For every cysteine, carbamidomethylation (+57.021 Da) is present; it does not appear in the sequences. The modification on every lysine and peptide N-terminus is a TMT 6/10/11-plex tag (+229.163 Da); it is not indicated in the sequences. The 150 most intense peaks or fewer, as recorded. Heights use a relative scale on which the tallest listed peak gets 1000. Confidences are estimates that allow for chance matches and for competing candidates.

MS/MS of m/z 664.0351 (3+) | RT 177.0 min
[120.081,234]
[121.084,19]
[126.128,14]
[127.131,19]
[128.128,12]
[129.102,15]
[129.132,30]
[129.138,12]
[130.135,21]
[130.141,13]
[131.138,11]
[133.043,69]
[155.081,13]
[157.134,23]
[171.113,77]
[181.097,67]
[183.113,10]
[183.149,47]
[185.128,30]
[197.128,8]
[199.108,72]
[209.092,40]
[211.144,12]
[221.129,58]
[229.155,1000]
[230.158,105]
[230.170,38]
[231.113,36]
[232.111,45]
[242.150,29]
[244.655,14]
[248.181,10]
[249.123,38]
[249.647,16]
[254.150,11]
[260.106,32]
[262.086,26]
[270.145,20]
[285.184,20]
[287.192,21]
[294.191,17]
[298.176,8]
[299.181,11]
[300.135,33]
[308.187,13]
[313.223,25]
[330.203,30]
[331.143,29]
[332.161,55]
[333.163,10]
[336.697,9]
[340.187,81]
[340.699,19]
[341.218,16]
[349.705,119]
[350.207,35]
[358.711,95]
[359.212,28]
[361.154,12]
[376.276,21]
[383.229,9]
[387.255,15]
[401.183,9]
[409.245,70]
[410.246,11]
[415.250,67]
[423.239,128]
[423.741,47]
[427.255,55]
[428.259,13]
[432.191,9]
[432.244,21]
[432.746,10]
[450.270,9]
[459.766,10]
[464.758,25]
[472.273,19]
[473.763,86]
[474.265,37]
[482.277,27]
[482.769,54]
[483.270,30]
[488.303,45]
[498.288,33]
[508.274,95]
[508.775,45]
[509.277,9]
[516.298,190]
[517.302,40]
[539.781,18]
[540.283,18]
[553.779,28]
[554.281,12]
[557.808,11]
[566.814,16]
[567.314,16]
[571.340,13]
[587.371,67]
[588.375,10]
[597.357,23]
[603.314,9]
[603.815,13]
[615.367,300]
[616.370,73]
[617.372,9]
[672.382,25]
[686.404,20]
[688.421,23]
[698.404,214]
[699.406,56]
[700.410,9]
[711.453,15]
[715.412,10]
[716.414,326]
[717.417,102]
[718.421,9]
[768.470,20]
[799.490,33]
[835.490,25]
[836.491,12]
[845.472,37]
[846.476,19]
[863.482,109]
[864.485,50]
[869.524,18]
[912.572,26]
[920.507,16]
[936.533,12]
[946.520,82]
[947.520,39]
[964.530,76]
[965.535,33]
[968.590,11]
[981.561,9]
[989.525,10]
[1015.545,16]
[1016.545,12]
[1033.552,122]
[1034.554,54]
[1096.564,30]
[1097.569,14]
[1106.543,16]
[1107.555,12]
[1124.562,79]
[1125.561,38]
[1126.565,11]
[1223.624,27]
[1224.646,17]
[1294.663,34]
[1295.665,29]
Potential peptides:
- GQTVTFTCVAIGVPTPI [firm, 99%]
Modifications: only the fixed ones
Elemental formula: C87[13C]4H149N20[15N]O26S
Intensity explained: 70%
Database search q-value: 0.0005
From protein: Basement membrane-specific heparan sulfate proteoglycan core protein (HSPG2, P98160)
Protein positions: 421-437
Neutral mass: 1989.083 Da
Residues the ladder does not order: I11-V13, P16-I17
Ion assignments: 229.155 = y2 | 716.414 = b5 | 615.367 = b4 | 120.081 = immonium F | 698.404 = b5-H2O | 516.298 = b3 | 863.482 = b6 | 230.158 = y2 iso1 | 717.417 = b5 iso1 | 946.520 = b7-H2O | 1124.562 = b8 | 171.113 = VA internal | 964.530 = b7 | 616.370 = b4 iso1 | 199.108 = PT internal | 409.245 = y4-H2O | 133.043 = immonium C(cam) | 415.250 = b2 | 587.371 = a4 | 181.097 = PT-H2O internal | 221.129 = TF-CO internal | 699.406 = b5-H2O iso1 | 427.255 = y4 | 864.485 = b6 iso1 | 488.303 = a3 | 232.111 = CV-CO internal | 517.302 = b3 iso1 | 947.520 = b7-H2O iso1 | 249.123 = TF internal | 230.170 = tag ion | 1125.561 = b8 iso1 | 845.472 = b6-H2O | 231.113 = TF-H2O internal | 1294.663 = b10 | 498.288 = b3-H2O | 965.535 = b7 iso1 | 260.106 = CV internal | 330.203 = y3 | 129.132 = tag reporter | 1096.564 = a8 | 185.128 = AI internal | 1295.665 = b10 iso1 | 331.143 = CVA internal | 242.150 = AIG internal | 1223.624 = b9 | 262.086 = TC internal | 835.490 = a6 | 688.421 = a5 | 157.134 = AI-CO internal | 597.357 = b4-H2O | 130.135 = tag reporter | 287.192 = b1 | 127.131 = tag reporter | 121.084 = immonium F iso1 | 846.476 = b6-H2O iso1 | 1106.543 = b8-H2O | 341.218 = VAIG internal | 387.255 = a2 | 126.128 = tag reporter | 1097.569 = a8 iso1 | 130.141 = tag reporter | 428.259 = y4 iso1 | 128.128 = tag reporter | 211.144 = y2-H2O | 1107.555 = b8-H2O iso1 | 361.154 = TCV internal | 836.491 = a6 iso1 | 936.533 = a7 | 129.138 = tag reporter | 410.246 = y4-H2O iso1 | 1126.565 = b8 iso2 | 254.150 = GVP internal | 131.138 = tag reporter | 588.375 = a4 iso1 | 700.410 = b5-H2O iso2 | 718.421 = b5 iso2 | 617.372 = b4 iso2 | 432.191 = TCVA internal | 197.128 = VP internal | 298.176 = VPT internal

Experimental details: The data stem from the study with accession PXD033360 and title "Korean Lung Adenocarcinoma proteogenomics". The sample was sourced from Homo sapiens. Recorded for this sample: material: lung tissue; clinical group: never-smoker lung adenocarcinoma without EGFR or ALK alteration; extract: tryptic peptides, high-pH reversed-phase fraction, global proteome; fraction: 10. Cleaved with trypsin. Fragmentation: HCD; instrument: Q Exactive.